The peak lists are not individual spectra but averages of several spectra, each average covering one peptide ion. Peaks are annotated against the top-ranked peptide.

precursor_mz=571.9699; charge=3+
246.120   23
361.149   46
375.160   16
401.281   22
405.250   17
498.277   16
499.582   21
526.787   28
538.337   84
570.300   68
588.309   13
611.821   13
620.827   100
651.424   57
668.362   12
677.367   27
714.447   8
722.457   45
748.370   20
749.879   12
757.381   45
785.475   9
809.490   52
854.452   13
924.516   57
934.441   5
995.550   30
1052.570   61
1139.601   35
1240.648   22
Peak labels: 361.149 (b3), 375.160 (internal C(+57.02)LT), 401.281 (y3), 405.250 (y7++), 498.277 (y9++), 526.787 (y10++), 538.337 (y4), 570.300 (y11++), 611.821 (y12-H2O++), 620.827 (y12++), 651.424 (y5), 668.362 (y13-H2O++), 677.367 (y13++), 722.457 (y6), 748.370 (y14-H2O++), 757.381 (y14++), 809.490 (y7), 924.516 (y8), 995.550 (y9), 1052.570 (y10), 1139.601 (y11), 1240.648 (y12)
Top candidate: SLC(+57.02)LTSGADSALHLLR - secure, 99%
Cleavages seen: 12 of 15

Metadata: The biological source of the sample is Zea mays. Fragmented using CID.